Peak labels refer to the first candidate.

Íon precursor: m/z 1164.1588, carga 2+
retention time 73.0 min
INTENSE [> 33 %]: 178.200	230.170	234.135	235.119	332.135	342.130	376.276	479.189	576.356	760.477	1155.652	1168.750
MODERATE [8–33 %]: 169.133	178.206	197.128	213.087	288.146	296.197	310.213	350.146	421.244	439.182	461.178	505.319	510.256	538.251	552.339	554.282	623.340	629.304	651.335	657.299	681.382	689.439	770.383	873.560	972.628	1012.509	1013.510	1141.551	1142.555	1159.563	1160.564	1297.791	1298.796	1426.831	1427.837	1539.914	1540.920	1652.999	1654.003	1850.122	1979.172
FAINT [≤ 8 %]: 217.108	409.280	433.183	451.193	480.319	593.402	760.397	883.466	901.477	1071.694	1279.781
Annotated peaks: 376.276 is y1; 505.319 is y2; 576.356 is y3; 689.439 is y4; 760.477 is y5; 873.560 is y6; 972.628 is y7; 1071.694 is y8; 1168.750 is y9; 1297.791 is y10; 1426.831 is y11; 1539.914 is y12; 1652.999 is y13; 235.119 is b2; 350.146 is b3; 479.189 is b4; 901.477 is b8; 1159.563 is b10; 1279.781 is y10-H2O; 217.108 is b2-H2O; 332.135 is b3-H2O; 461.178 is b4-H2O; 657.299 is b6-H2O; 770.383 is b7-H2O; 883.466 is b8-H2O; 1012.509 is b9-H2O; 1141.551 is b10-H2O; 451.193 is a4; 1155.652 is precursor-NH3^2; 169.133 is internal-PV-CO; 197.128 is internal-PV; 213.087 is internal-PD; 296.197 is internal-PVV; 310.213 is internal-PVL; 342.130 is internal-PDE; 409.280 is internal-PVVL; 439.182 is internal-PDEP; 480.319 is internal-PVVLA; 538.251 is internal-PDEPV; 552.339 is internal-PVLLE; 593.402 is internal-PVVLAL; 651.335 is internal-PDEPVL; 681.382 is internal-PVLLEE; 230.170 is intact tag; 1013.510 is b9-H2O M+1; 1142.555 is b10-H2O M+1; 1160.564 is b10 M+1; 1298.796 is y10 M+1
Suggested sequence: HPDEPVLLEEPVVLALAEK[+229.1629], probability 99%
Molecular formula: C104[13C]4H176N23[15N]O32
Calculated mass: 2326.2987 Da
Error: +1.9 ppm
From protein: Aldo-keto reductase family 1 member A1 (Akr1a1, Q9JII6)
Location: 222-240
Neutral mass: 2326.303 Da
Residues whose order the peaks leave open: H1-P2, P5-V6

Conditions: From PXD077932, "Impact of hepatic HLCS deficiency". Species sampled: Mus musculus. Sample details: run type: fraction series; material: liver; genotype: Hlcs floxed; time: 24 h fasted; tmt mix: eGFP-injected control and iCre-injected Hlcs liver knockout; fraction: 19. Proteins were proteolysed with trypsin. Measured on Orbitrap Fusion Lumos (HCD).